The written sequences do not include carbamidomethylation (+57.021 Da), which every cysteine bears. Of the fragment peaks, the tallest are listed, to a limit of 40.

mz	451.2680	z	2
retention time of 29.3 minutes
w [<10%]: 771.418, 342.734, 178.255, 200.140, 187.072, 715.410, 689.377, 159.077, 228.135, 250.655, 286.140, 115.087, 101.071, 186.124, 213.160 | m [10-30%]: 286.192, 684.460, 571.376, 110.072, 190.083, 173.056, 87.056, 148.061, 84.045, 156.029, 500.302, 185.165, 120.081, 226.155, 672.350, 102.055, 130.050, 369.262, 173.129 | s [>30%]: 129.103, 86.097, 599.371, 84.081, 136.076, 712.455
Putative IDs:
1. LVRMVLNG	0.99
Modified residues: none; Formula: C39H72N12O10S; Error: -0.1 ppm; Intensity explained: 48%; Cleavages seen: 5 of 7; Organism: Homo sapiens
Peak annotations: {"y2 +NG": 190.083, "y6": 689.377, "b2 +LV": 213.160, "b3 +R": 369.262, "b4 +M": 500.302, "b4(2+)": 250.655, "b5 +V": 599.371, "b6 +L": 712.455, "y2-NH3": 173.056, "y3-NH3": 286.140, "y6-NH3": 672.350, "y7-NH3": 771.418, "a2": 185.165, "a5": 571.376, "a6": 684.460, "imm. L/I": 86.097, "imm. N": 87.056}

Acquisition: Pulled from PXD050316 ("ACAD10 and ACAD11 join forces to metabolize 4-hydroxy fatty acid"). Organism(s): Homo sapiens. Conditions of this sample: material: cell lysate affinity pull-down; extract: anti-HA pull-down. The protein sample was treated with Glu-C for digestion. Run on Orbitrap Fusion Lumos, fragmented with HCD.